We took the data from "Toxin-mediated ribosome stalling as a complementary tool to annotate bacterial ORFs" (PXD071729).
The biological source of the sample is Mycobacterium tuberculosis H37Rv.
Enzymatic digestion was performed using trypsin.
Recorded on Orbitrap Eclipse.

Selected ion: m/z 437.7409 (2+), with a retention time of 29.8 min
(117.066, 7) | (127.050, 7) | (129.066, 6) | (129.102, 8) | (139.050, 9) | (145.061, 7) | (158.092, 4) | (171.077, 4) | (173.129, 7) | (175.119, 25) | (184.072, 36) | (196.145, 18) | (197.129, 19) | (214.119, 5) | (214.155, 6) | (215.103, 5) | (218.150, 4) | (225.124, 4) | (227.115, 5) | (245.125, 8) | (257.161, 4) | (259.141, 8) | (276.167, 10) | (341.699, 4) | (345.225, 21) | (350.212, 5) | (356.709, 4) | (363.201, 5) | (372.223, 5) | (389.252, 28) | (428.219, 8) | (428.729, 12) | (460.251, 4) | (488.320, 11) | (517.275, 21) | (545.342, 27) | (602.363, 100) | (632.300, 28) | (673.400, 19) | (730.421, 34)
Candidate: GSGAGGVITR
How sure: almost certain, 99%
Modified residues: none; Mass error: +0.5 ppm; Matched intensity: 62%; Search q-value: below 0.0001; Source protein: Dihydrolipoyllysine-residue acyltransferase component of branched-chain alpha-ketoacid dehydrogenase complex (bkdC, O06159); Residues: 141-150; Observed mass: 873.467 Da; Residues the ladder does not order: G1-S2
Peak identities:
117.066 a2+
127.050 b2-H2O+
129.066 int. GA
145.061 b2+
158.092 y1-NH3+
175.119 y1+
184.072 b3-H2O+
214.119 int. GGV
259.141 y2-NH3+
276.167 y2+
356.709 y8-H2O++
372.223 y3-NH3+
389.252 y3+
488.320 y4+
545.342 y5+
602.363 y6+
673.400 y7+
730.421 y8+
Likely also present: QLDGDAVR/2 at m/z 437.22, with y3+ 345.225, y4+ 460.251, y5+ 517.275, y6+ 632.300